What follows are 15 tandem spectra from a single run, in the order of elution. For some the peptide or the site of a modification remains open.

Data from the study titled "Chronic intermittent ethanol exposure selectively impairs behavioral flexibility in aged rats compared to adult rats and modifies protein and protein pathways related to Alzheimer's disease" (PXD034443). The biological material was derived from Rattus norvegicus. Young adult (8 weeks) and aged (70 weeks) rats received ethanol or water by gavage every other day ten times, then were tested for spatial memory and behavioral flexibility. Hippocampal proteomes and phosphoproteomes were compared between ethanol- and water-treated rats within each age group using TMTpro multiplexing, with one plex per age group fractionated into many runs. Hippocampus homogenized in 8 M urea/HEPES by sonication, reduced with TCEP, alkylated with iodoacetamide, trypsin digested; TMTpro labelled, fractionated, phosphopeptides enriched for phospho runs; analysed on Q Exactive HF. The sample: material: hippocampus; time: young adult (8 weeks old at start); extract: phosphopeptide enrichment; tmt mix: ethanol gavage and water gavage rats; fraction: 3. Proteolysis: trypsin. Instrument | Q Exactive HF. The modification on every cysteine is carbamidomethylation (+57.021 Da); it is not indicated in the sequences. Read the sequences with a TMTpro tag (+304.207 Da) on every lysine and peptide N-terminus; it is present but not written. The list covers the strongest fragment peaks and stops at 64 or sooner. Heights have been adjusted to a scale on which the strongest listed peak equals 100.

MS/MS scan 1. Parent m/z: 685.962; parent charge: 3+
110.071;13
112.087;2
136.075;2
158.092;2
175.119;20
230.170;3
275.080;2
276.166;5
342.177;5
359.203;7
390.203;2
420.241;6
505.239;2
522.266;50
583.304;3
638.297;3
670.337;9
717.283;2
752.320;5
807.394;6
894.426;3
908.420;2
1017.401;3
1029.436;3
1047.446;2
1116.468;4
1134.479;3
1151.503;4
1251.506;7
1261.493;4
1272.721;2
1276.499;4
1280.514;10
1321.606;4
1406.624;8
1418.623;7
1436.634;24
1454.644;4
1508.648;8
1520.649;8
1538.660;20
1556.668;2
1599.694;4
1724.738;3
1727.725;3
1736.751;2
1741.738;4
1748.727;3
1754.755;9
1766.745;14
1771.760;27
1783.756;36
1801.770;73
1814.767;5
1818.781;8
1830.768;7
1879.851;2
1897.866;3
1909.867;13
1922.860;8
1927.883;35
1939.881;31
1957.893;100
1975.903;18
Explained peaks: 110.07 -> immonium H, 112.09 -> immonium R-NH3, 136.08 -> immonium Y, 158.09 -> y1-NH3, 175.12 -> y1, 342.18 -> y3-NH3, 359.20 -> y3, 420.24 -> b1, 505.24 -> y4-NH3, 522.27 -> y4, 583.30 -> b2, 670.34 -> b3, 752.32 -> y6, 807.39 -> b4, 894.43 -> b5, 908.42 -> y7, 1151.50 -> y10-H3PO4, 1321.61 -> b9-H3PO4, 1436.63 -> b10-H3PO4, 1538.66 -> y13-H3PO4, 1599.69 -> b11-H3PO4
Proposed sequence: DYSHSS[+79.9663]SRDDYPSR (uncertain, 50%); alternatively DYSHSSS[+79.9663]RDDYPSR (uncertain, 45%)
Localization is not certain.

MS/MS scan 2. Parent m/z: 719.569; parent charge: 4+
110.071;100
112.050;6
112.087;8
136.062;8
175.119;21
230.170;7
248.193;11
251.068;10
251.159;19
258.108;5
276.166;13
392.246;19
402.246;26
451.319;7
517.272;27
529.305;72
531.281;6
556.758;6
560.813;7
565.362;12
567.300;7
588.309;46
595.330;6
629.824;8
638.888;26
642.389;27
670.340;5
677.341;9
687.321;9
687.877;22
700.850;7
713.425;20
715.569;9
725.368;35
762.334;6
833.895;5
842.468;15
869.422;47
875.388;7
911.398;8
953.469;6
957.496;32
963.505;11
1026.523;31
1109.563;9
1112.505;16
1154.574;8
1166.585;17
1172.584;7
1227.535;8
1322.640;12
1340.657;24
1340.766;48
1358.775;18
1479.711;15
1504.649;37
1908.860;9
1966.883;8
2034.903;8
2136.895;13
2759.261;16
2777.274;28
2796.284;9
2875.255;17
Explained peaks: 110.07 -> immonium H, 112.09 -> immonium R-NH3, 175.12 -> y1, 392.25 -> b1, 402.25 -> y3, 517.27 -> y4, 529.31 -> b2, 556.76 -> y11++, 588.31 -> y5, 642.39 -> b3, 713.43 -> b4, 725.37 -> y6, 842.47 -> b5, 869.42 -> y8, 957.50 -> b6, 1026.52 -> b7-H2O, 1112.51 -> y11, 1154.57 -> b8-H2O, 1172.58 -> b8, 1227.54 -> y12, 1479.71 -> b11-H3PO4, 1504.65 -> y15-H3PO4, 1908.86 -> b16-H3PO4, 2875.26 -> p
Proposed sequence: SHLAEDSQTHS[+79.9663]ADGADGSHADLNR (favoured, 80%); alternatively SHLAEDSQT[+79.9663]HSADGADGSHADLNR (outside chance, 15%)
Localization is not certain.

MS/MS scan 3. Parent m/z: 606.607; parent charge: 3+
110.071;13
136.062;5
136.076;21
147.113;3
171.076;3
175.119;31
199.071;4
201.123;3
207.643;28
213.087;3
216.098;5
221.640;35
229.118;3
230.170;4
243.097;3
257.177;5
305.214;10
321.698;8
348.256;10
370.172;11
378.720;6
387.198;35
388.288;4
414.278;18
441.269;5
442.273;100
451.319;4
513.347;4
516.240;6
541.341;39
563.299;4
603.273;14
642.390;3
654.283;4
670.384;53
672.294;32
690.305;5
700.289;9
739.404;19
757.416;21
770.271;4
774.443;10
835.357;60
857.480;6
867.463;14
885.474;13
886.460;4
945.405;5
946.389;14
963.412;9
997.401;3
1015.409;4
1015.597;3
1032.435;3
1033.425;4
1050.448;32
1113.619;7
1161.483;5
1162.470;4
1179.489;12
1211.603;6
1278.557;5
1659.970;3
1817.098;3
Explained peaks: 110.07 -> immonium H, 136.08 -> immonium Y, 175.12 -> y1, 201.12 -> internal VE-CO, 213.09 -> internal PD, 216.10 -> internal SQ, 221.64 -> b1++, 229.12 -> internal VE, 305.21 -> tag ion, 370.17 -> y3-NH3, 387.20 -> y3, 414.28 -> a1, 442.27 -> b1, 513.35 -> a2, 516.24 -> y4, 541.34 -> b2, 603.27 -> y5, 642.39 -> a3, 670.38 -> b3, 672.29 -> y6-H3PO4, 739.40 -> b4-H2O, 757.42 -> b4, 770.27 -> y6, 835.36 -> y7-H3PO4, 857.48 -> a5, 867.46 -> b5-H2O, 885.47 -> b5, 963.41 -> y8-H3PO4, 1050.45 -> y9-H3PO4, 1179.49 -> y10-H3PO4, 1278.56 -> y11-H3PO4
Proposed sequence: HVESQYS[+79.9663]SEPDR (secure, 98%)
Calculated mass: 1816.7954 Da; From protein: Regulating synaptic membrane exocytosis 1 (Rims1, A0A8I6GLS3); Protein positions: 1021-1032; Stretches of unproven order: P10-D11

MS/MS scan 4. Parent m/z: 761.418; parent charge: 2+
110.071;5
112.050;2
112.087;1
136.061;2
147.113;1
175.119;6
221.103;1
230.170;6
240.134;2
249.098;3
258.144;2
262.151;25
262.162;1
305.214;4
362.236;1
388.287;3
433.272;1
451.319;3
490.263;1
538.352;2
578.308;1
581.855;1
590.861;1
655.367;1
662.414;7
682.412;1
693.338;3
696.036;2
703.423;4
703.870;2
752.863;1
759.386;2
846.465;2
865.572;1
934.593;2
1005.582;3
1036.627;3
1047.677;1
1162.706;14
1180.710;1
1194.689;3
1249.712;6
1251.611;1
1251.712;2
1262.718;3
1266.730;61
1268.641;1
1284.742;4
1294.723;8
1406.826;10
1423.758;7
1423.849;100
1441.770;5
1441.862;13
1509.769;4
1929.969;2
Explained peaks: 112.09 -> immonium R-NH3, 175.12 -> y1, 262.15 -> y2, 305.21 -> tag ion, 433.27 -> b1, 490.26 -> y4, 581.86 -> b5-H3PO4++, 865.57 -> b2, 934.59 -> b3-H3PO4, 1047.68 -> b4-H3PO4, 1162.71 -> b5-H3PO4
Proposed sequence: QKS[+79.9663]IDSR (probable, 90%)
Calculated mass: 1520.8209 Da; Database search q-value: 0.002; Stretches of unproven order: I4-D5

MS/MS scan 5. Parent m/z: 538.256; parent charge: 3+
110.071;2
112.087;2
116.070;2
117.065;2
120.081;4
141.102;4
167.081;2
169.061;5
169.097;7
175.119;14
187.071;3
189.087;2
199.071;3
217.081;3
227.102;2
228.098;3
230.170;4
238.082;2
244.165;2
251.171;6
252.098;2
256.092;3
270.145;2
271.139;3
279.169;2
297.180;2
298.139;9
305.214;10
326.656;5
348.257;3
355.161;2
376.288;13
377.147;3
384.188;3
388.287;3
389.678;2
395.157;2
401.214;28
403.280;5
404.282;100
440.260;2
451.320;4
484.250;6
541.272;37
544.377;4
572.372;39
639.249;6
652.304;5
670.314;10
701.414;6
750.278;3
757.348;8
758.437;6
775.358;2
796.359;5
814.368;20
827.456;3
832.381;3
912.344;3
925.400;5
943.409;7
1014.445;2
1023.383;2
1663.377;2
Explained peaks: 112.09 -> immonium R-NH3, 141.10 -> internal PA-CO, 169.06 -> internal EG-H2O, 169.10 -> internal PA, 175.12 -> y1, 187.07 -> internal EG, 189.09 -> internal SE-CO, 199.07 -> internal SE-H2O, 217.08 -> internal SE, 227.10 -> internal PE, 271.14 -> y5-H3PO4++, 298.14 -> internal PAE, 305.21 -> tag ion, 355.16 -> internal PAEG, 376.29 -> a1, 384.19 -> y3-NH3, 401.21 -> y3, 404.28 -> b1, 484.25 -> y4-H3PO4, 541.27 -> y5-H3PO4, 544.38 -> a3, 572.37 -> b3, 639.25 -> y5, 670.31 -> y6-H3PO4, 701.41 -> b4, 750.28 -> y6-H2O, 757.35 -> y7-H3PO4, 758.44 -> b5, 814.37 -> y8-H3PO4, 827.46 -> b6-H2O, 912.34 -> y8, 943.41 -> y9-H3PO4, 1014.45 -> y10-H3PO4, 1023.38 -> y9-H2O
Proposed sequence: VPAEGSEGT[+79.9663]PER (secure, 99%)
Calculated mass: 1611.7466 Da; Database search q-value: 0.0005; Stretches of unproven order: P2-A3, S6-E7, G8-T9, P10-E11

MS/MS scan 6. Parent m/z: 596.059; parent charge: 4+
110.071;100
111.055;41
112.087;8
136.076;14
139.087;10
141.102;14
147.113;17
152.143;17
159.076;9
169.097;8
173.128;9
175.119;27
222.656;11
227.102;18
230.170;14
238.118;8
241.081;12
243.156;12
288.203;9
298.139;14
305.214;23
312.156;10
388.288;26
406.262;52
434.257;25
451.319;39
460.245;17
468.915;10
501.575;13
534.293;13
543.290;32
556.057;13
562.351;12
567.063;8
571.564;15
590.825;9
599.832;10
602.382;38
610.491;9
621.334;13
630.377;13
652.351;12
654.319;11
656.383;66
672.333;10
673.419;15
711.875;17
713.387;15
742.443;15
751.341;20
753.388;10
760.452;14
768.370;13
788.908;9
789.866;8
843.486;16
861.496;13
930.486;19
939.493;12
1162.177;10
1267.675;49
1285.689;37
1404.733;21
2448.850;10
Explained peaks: 110.07 -> immonium H, 112.09 -> immonium R-NH3, 159.08 -> internal AS, 175.12 -> y1, 222.66 -> y3++, 288.20 -> y2, 305.21 -> tag ion, 406.26 -> b1, 534.29 -> b8-H3PO4++, 543.29 -> y10-H2O++, 571.56 -> p-H3PO4++++, 599.83 -> y11-H2O++, 602.38 -> b3, 656.38 -> y5, 673.42 -> b4, 711.88 -> y13-H3PO4++, 713.39 -> b12-H3PO4++, 742.44 -> b5-H2O, 760.45 -> b5, 843.49 -> b6-H2O, 861.50 -> b6, 939.49 -> y18-H3PO4++, 1285.69 -> y12-H3PO4
Proposed sequence: TPVASTHS[+79.9663]ISSATTPDRIR (favoured, 70%); alternatively TPVASTHSIS[+79.9663]SATTPDRIR (outside chance, 20%)
Localization is not certain.
From protein: MAP/microtubule affinity-regulating kinase 3 (Mark3, Q8VHF0); Protein positions: 589-607

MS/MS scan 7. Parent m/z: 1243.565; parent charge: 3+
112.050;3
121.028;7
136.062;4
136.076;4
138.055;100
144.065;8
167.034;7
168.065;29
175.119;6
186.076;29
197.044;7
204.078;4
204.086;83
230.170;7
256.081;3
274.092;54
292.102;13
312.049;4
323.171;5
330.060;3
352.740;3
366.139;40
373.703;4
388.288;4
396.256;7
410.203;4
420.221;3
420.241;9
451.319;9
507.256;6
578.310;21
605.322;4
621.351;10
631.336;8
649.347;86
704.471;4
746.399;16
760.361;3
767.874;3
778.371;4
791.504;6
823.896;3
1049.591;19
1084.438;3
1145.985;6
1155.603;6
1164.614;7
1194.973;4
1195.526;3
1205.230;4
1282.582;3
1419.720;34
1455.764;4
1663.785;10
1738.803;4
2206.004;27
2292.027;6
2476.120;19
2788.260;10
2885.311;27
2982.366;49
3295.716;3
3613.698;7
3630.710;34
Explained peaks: 323.17 -> internal PPQ, 352.74 -> y3++, 396.26 -> y4++, 410.20 -> internal PPQS, 420.22 -> internal PPPQ, 420.24 -> b1, 451.32 -> y1, 507.26 -> internal PPPQS, 578.31 -> b3, 621.35 -> a4, 631.34 -> b4-H2O, 649.35 -> b4, 704.47 -> y3, 746.40 -> b5, 767.87 -> y10-H3PO4++, 791.50 -> y4, 1049.59 -> y6, 1155.60 -> b9, 1164.61 -> y7, 1419.72 -> y9-H3PO4, 1663.79 -> y11-H3PO4, 2292.03 -> y18-H3PO4, 2476.12 -> y20-H3PO4, 2788.26 -> y23-H3PO4, 2885.31 -> y24-H3PO4, 2982.37 -> y25-H3PO4
Proposed sequence: DGTAPPPQSPSSPGSGQDEDWS[+79.9663]DEESPRK (secure, 99%)
Calculated mass: 3727.6772 Da; From protein: Protein kinase C and casein kinase substrate in neurons 3 (Pacsin3, A0A8I6AS02); Protein positions: 425-453; Stretches of unproven order: G2-T3, P6-S9, P10-S22, P27-R28

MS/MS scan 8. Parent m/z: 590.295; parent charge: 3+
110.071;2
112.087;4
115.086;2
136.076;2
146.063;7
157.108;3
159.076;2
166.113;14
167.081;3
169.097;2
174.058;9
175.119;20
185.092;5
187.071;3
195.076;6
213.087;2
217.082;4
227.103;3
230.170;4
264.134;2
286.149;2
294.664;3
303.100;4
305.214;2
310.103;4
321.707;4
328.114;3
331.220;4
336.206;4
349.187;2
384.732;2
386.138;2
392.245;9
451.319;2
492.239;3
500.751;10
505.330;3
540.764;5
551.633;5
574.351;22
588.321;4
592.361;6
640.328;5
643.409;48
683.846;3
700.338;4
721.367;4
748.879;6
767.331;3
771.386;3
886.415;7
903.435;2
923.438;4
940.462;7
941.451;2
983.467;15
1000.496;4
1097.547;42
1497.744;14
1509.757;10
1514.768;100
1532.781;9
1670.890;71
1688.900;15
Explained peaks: 112.09 -> immonium R-NH3, 157.11 -> y1-H2O, 166.11 -> y2++, 175.12 -> y1, 286.15 -> y4-NH3++, 294.66 -> y4++, 305.21 -> tag ion, 331.22 -> y2, 392.25 -> b1, 492.24 -> y7-NH3++, 500.75 -> y7++, 505.33 -> b2, 540.76 -> y8-NH3++, 574.35 -> b3-H3PO4, 588.32 -> y4, 640.33 -> y10-H3PO4++, 700.34 -> y5-NH3, 767.33 -> internal PPWEQE, 886.42 -> y6-NH3, 903.44 -> y6, 983.47 -> y7-NH3, 1000.50 -> y7, 1097.55 -> y8
Proposed sequence: SLS[+79.9663]PPWEQERR (secure, 99%)
Calculated mass: 1767.8630 Da; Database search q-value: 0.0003; From protein: Melanoma inhibitory activity protein 2 (Mia2, A0A8I5ZSK4); Protein positions: 1197-1207; Stretches of unproven order: W6-E7, Q8-E9

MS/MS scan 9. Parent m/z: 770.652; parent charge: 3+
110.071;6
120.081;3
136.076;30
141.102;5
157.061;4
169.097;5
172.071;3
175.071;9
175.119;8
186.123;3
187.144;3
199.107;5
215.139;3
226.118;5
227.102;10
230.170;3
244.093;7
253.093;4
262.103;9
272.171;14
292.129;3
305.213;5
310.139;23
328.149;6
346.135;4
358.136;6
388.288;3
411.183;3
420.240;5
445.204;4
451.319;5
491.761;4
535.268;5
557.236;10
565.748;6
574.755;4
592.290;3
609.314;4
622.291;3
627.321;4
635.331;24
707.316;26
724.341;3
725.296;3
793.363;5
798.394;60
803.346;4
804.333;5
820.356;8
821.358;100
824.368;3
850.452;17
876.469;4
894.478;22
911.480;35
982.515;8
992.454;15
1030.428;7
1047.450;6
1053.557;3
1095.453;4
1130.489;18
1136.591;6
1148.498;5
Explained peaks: 175.07 -> y2-H3PO4, 262.10 -> y3-H3PO4, 305.21 -> tag ion, 310.14 -> internal PET-H2O, 328.15 -> internal PET, 346.14 -> internal SSGN, 420.24 -> b1, 535.27 -> b2, 592.29 -> b3, 707.32 -> b4, 793.36 -> a5, 803.35 -> b5-H2O, 804.33 -> b5-NH3, 821.36 -> b5, 1030.43 -> b7-NH3, 1047.45 -> b7, 1130.49 -> b8-H2O, 1148.50 -> b8
Proposed sequence: DDGDNPETIMSSGNVNSS[+79.9663]S (outside chance, 35%); alternatively DDGDNPETIMSSGNVNS[+79.9663]SS (outside chance, 25%); alternatively DDGDNPETIMSSGNVNSSS[+79.9663] (outside chance, 15%); alternatively DDGDNPETIMSS[+79.9663]GNVNSSS (outside chance, 10%)
Localization is not certain.
From protein: Sphingosine 1-phosphate receptor 1 (S1pr1, P48303); Protein positions: 365-383

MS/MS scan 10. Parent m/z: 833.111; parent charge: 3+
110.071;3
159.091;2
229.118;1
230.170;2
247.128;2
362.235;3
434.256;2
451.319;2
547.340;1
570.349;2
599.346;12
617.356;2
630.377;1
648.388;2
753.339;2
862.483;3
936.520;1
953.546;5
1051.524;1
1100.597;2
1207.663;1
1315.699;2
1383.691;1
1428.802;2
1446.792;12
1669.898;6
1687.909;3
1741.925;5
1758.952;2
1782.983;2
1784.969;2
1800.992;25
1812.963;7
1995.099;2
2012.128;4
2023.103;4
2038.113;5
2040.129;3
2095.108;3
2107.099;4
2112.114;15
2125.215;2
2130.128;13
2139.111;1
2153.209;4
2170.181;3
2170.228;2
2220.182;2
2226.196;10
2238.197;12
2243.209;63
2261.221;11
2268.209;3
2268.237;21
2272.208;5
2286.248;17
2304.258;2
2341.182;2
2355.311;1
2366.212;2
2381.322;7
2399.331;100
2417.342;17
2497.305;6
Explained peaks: 229.12 -> y2-H2O, 247.13 -> y2, 362.24 -> b1, 570.35 -> y5, 599.35 -> b4-H3PO4, 953.55 -> b7-H3PO4, 1051.52 -> b7, 1207.66 -> y11, 1446.79 -> y14, 1758.95 -> b15-H3PO4, 1782.98 -> y17-H2O, 1800.99 -> y17, 2038.11 -> y20-H3PO4, 2040.13 -> b18-H3PO4, 2153.21 -> b19-H3PO4, 2268.24 -> b20-H3PO4, 2366.21 -> b20, 2497.31 -> p
Proposed sequence: GPAS[+79.9663]PTRPAAPRPSEAPLLDL (favoured, 65%); alternatively GPASPT[+79.9663]RPAAPRPSEAPLLDL (outside chance, 20%)
Localization is not certain.
From protein: dynamin GTPase (Dnm1, A0A8I6AHJ0); Protein positions: 848-868

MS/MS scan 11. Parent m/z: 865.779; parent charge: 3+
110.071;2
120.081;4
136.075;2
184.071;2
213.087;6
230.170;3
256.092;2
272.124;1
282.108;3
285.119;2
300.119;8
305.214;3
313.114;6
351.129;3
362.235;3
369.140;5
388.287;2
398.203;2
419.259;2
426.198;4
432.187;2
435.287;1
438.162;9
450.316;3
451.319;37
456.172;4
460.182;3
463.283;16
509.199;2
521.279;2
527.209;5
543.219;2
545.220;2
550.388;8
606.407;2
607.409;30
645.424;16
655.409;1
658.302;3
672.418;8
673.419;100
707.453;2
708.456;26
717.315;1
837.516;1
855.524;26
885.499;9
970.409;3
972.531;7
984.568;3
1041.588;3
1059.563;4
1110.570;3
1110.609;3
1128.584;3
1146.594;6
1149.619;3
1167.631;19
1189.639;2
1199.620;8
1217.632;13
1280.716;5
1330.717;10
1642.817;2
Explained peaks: 120.08 -> immonium F, 213.09 -> internal PD, 282.11 -> internal PDS-H2O, 300.12 -> internal PDS, 305.21 -> tag ion, 362.24 -> b1, 419.26 -> y5-H2O++, 435.29 -> a2, 451.32 -> y1, 463.28 -> b2, 545.22 -> internal PDSSSA, 550.39 -> y2, 607.41 -> y3, 645.42 -> a4, 655.41 -> b4-H2O, 673.42 -> b4, 708.46 -> y4, 837.52 -> y5-H2O, 855.52 -> y5, 885.50 -> b6, 972.53 -> b7, 984.57 -> y6, 1041.59 -> y7, 1059.56 -> b8, 1110.61 -> y8-H3PO4, 1128.58 -> b9-H2O, 1146.59 -> b9, 1167.63 -> y9-H3PO4, 1189.64 -> a10, 1199.62 -> b10-H2O, 1217.63 -> b10, 1280.72 -> y10-H3PO4, 1330.72 -> b11, 1642.82 -> b15-H3PO4
Proposed sequence: GTPIPDSSSALGS[+79.9663]GEFTGVK (secure, 99%)
Calculated mass: 2594.3126 Da; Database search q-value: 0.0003; From protein: Epidermal growth factor receptor substrate 15-like 1 (Eps15l1, A0A8I6A726); Protein positions: 365-384; Stretches of unproven order: P3-I4, P5-D6, G12-S13

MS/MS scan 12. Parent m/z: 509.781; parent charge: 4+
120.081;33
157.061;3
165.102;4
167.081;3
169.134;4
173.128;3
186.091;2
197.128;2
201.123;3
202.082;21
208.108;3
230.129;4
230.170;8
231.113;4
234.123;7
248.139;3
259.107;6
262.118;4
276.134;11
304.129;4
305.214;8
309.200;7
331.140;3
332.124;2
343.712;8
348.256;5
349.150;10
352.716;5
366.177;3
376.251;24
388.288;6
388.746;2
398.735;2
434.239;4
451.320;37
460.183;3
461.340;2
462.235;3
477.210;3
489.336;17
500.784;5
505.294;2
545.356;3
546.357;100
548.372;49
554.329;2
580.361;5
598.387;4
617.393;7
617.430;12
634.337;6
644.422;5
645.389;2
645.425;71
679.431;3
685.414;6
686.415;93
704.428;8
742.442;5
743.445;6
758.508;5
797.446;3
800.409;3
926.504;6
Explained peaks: 120.08 -> immonium F, 173.13 -> internal IS-CO, 201.12 -> internal IS, 202.08 -> internal SN, 234.12 -> internal NF-CO, 248.14 -> internal FQ-CO, 262.12 -> internal NF, 276.13 -> internal FQ, 305.21 -> tag ion, 309.20 -> y3-H3PO4++, 331.14 -> internal SNF-H2O, 348.26 -> a1, 349.15 -> internal SNF, 352.72 -> y4-H3PO4++, 376.25 -> b1, 451.32 -> y1, 461.34 -> a2, 462.24 -> internal ISNF, 477.21 -> internal SNFQ, 489.34 -> b2, 546.36 -> b3, 548.37 -> y2, 617.39 -> y3-H3PO4, 617.43 -> a4, 645.43 -> b4, 704.43 -> y4-H3PO4, 758.51 -> b5
Proposed sequence: ALGVISNFQSS[+79.9663]PK (secure, 98%)
Calculated mass: 2035.1000 Da; From protein: Transmembrane and coiled-coil domain family 1 (Tmcc1, D3ZH14); Protein positions: 444-456; Stretches of unproven order: S6-S11

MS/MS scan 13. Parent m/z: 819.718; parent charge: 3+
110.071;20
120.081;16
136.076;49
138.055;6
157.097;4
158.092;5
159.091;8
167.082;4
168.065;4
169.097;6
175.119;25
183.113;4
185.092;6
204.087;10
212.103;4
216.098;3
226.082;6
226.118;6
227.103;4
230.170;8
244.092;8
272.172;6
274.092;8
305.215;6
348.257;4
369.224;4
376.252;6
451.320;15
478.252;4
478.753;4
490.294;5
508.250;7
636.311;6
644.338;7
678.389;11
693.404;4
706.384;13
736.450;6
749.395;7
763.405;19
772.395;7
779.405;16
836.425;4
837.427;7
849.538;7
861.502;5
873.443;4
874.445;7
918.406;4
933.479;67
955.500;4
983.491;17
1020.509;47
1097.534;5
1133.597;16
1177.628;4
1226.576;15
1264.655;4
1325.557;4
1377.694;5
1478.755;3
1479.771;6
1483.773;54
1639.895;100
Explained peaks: 120.08 -> immonium F, 136.08 -> immonium Y, 157.10 -> internal SP-CO, 158.09 -> y1-NH3, 167.08 -> internal SP-H2O, 175.12 -> y1, 185.09 -> internal SP, 216.10 -> internal NE-CO, 226.08 -> internal NE-H2O, 226.12 -> y3++, 244.09 -> internal NE, 305.22 -> tag ion, 490.29 -> b2, 508.25 -> y4, 636.31 -> y5, 706.38 -> b4-H3PO4, 749.40 -> y6, 763.41 -> b5-H3PO4, 836.43 -> y7, 918.41 -> b6, 933.48 -> y8, 983.49 -> b7-H3PO4, 1020.51 -> y9, 1097.53 -> b8-H3PO4, 1133.60 -> y10, 1226.58 -> b9-H3PO4
Proposed sequence: NAS[+79.9663]FGGYNELSPSLQGFER (secure, 98%)
Calculated mass: 2456.1334 Da; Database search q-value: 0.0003; From protein: Oxysterol-binding protein (Osbpl8, A0A8I6GDH8); Protein positions: 34-52; Stretches of unproven order: N1-A2, S3-G6, Y7-E9, F17-E18

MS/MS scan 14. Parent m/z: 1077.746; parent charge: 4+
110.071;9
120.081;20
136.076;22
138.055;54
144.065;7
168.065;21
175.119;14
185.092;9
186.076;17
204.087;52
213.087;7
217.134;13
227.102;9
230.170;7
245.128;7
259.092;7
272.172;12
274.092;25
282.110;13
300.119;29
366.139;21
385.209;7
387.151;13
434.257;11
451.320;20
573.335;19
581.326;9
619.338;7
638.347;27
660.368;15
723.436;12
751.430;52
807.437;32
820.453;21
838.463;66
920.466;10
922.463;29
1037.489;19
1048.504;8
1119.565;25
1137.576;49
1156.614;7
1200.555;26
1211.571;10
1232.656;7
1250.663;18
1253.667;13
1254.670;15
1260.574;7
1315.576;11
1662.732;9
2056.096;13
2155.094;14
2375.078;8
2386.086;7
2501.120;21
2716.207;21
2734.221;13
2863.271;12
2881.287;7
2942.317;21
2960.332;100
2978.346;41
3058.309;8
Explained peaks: 120.08 -> immonium F, 136.08 -> immonium Y, 175.12 -> y1, 185.09 -> internal SP, 213.09 -> internal PD, 217.13 -> internal PF-CO, 245.13 -> internal PF, 282.11 -> internal PSD-H2O, 300.12 -> internal PSD, 385.21 -> internal ISPS, 387.15 -> internal SPSD, 434.26 -> b1, 573.34 -> y5, 581.33 -> b2, 638.35 -> b3, 660.37 -> y6, 723.44 -> a4, 751.43 -> b4, 807.44 -> y7, 820.45 -> b5-H2O, 838.46 -> b5, 922.46 -> y8, 1037.49 -> y9, 1119.57 -> b8-H2O, 1137.58 -> b8, 1200.56 -> y10, 1232.66 -> b9-H2O, 1250.66 -> b9, 1315.58 -> y11, 1662.73 -> y14, 2375.08 -> y21, 2501.12 -> y23-H3PO4, 2716.21 -> y25-H3PO4, 2863.27 -> y26-H3PO4, 2960.33 -> y27-H3PO4, 3058.31 -> y27
Proposed sequence: EFGISPSDIPFSQGS[+79.9663]GSRPDLSPSYDYDDFSPSITR (uncertain, 40%); alternatively EFGISPSDIPFSQGSGSRPDLS[+79.9663]PSYDYDDFSPSITR (outside chance, 30%); alternatively EFGISPSDIPFS[+79.9663]QGSGSRPDLSPSYDYDDFSPSITR (outside chance, 20%); alternatively EFGISPSDIPFSQGSGS[+79.9663]RPDLSPSYDYDDFSPSITR (outside chance, 10%)
Localization is not certain.

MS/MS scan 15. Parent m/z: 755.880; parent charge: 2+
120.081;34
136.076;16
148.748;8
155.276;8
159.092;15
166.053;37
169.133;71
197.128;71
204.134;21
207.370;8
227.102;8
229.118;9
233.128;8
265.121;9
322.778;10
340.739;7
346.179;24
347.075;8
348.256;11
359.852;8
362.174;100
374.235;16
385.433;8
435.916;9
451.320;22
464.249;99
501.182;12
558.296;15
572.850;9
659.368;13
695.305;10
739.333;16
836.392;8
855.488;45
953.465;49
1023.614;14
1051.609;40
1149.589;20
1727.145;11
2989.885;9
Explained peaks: 166.05 -> y1, 265.12 -> y2, 362.17 -> y3, 558.30 -> y5, 659.37 -> b4-H3PO4, 739.33 -> b4-H2O, 836.39 -> b5-H2O, 855.49 -> b6-H3PO4, 953.47 -> b6, 1051.61 -> b8-H3PO4, 1149.59 -> b8
Proposed sequence: S[+79.9663]PTSPVPVPVM[+15.9949] (favoured, 75%); alternatively SPTS[+79.9663]PVPVPVM[+15.9949] (outside chance, 15%); alternatively SPT[+79.9663]SPVPVPVM[+15.9949] (outside chance, 5%)
Localization is not certain.
From protein: Protein kinase C gamma type (Prkcg, P63319); Protein positions: 687-697